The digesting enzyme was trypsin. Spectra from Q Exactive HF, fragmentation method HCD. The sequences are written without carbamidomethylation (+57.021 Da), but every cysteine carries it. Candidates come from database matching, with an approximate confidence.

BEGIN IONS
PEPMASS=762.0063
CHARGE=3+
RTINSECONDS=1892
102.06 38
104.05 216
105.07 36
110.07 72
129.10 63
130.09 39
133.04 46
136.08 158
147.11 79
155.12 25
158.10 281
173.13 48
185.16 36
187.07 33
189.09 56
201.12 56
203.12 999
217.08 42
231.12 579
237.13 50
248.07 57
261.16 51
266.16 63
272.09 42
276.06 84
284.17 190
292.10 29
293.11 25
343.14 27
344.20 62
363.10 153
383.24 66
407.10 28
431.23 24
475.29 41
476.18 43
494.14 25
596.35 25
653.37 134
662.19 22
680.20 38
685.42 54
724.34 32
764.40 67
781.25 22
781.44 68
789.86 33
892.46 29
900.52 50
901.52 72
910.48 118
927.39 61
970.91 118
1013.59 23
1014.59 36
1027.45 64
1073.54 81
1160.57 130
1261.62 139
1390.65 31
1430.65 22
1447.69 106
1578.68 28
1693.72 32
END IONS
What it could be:
- MVISCDMGETSYEQGNVVHK (0.99)
Monoisotopic mass: 2282.9970 Da | Precursor error: +0.0 ppm | Bond coverage: 16 of 19 | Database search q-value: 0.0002 | Residues the ladder does not order: M1-V2, C5-D6, N16-V17
Peaks accounted for: 147.11 y(1)+ +K, 284.17 y(2)+ +H, 383.24 y(3)+ +V, 596.35 y(5)+ +NV, 653.37 y(6)+ +G, 781.44 y(7)+ +Q, 910.48 y(8)+ +E, 1073.54 y(9)+ +Y, 1160.57 y(10)+ +S, 1261.62 y(11)+ +T, 1390.65 y(12)+ +E, 1447.69 y(13)+ +G, 724.34 y(13)++, 789.86 y(14)++ +M, 927.39 y(16)++ +CD, 970.91 y(17)++ +S, 1027.45 y(18)++ +I, 231.12 b(2)+ +MV, 344.20 b(3)+ +I, 431.23 b(4)+ +S, 129.10 y(1)-H2O+, 130.09 y(1)-NH3+, 266.16 y(2)-H2O+, 764.40 y(7)-NH3+, 892.46 y(8)-H2O+, 1430.65 y(13)-NH3+, 203.12 a(2)+, 173.13 int(IS-CO), 187.07 int(GE), 189.09 int(TS), 201.12 int(IS), 237.13 int(VH), 248.07 int(SC), 276.06 int(CD), 293.11 int(YE), 363.10 int(SCD), 407.10 int(CDM), 476.18 int(ISCD), 494.14 int(SCDM), 102.06 immonium E, 104.05 immonium M, 110.07 immonium H, 133.04 immonium C(cam), 136.08 immonium Y
Likely interfering peptide: SESGM[Oxidation]ITNPITLNK (2+, m/z 760.88): 217.08 b(2)+, 261.16 y(2)+, 475.29 y(4)+, 685.42 y(6)+, 900.52 y(8)+, 1013.59 y(9)+